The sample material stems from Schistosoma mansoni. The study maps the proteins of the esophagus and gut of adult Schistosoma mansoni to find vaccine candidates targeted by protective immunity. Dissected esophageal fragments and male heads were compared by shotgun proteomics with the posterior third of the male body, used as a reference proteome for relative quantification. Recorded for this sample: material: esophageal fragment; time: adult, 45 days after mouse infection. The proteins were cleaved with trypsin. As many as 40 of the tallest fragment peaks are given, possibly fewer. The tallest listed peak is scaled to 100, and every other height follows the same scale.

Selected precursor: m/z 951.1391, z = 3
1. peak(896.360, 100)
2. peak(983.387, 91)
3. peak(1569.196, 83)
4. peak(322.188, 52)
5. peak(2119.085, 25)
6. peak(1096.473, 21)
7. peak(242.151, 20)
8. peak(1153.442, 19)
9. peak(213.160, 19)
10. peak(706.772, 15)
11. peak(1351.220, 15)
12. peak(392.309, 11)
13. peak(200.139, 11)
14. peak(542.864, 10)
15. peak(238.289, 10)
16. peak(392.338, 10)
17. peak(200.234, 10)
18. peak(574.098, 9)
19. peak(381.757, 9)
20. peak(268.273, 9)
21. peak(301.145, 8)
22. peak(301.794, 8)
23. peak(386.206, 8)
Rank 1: VLLGVQISC[+57.0215]ELTNLTNLSPSC[+57.0215]DDFR (60%)
Precursor neutral mass: 2850.395 Da
Assignments: {"y7": 896.36, "y8": 983.39, "y2": 322.19, "y9": 1096.47, "int(QI)": 242.15, "b2": 213.16}